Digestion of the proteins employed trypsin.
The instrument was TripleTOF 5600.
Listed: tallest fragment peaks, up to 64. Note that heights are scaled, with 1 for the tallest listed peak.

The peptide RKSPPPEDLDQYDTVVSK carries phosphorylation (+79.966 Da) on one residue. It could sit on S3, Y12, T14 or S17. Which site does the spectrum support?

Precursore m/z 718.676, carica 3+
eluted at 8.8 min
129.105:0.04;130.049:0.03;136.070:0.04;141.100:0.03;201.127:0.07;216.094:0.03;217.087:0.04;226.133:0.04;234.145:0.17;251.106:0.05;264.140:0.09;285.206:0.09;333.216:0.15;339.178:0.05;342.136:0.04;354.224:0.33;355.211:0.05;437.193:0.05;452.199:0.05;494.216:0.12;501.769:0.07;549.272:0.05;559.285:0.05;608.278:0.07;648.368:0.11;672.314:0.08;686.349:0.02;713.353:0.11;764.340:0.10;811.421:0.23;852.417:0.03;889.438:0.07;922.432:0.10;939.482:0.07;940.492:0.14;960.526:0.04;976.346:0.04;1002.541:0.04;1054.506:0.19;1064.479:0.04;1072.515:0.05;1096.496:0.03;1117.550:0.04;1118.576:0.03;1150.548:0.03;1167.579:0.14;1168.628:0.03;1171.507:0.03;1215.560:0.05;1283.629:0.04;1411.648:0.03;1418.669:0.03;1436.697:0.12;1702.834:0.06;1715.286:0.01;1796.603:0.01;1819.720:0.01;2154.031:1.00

Placement on S3 fits y7 at 811.421, y9 at 1054.506 and y10 at 1167.579; placement on Y12 does not. y7 at 811.421, y9 at 1054.506 and y10 at 1167.579 can be explained by S3 but not by T14. S3, not S17, is consistent with y2 at 234.145, y7 at 811.421 and y9 at 1054.506. Result: site S3, RKS[Phospho]PPPEDLDQYDTVVSK.

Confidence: confident
Fragment annotation:
p 2154.03
b3-H3PO4 354.22
y7 811.42
y9 1054.51
y2 234.15
y3 333.22
y10 1167.58
b8(2+) 494.22
y6 648.37
b2 285.21
b11(2+) 672.31
b8-H3PO4 889.44
y8 939.48
b9-H3PO4(2+) 501.77
b10(2+) 608.28
y15 1702.83
b10 1215.56
b3 452.20
b10-H3PO4(2+) 559.29
b9-H3PO4 1002.54
b10-H3PO4 1117.55
y10-NH3 1150.55
y12 1411.65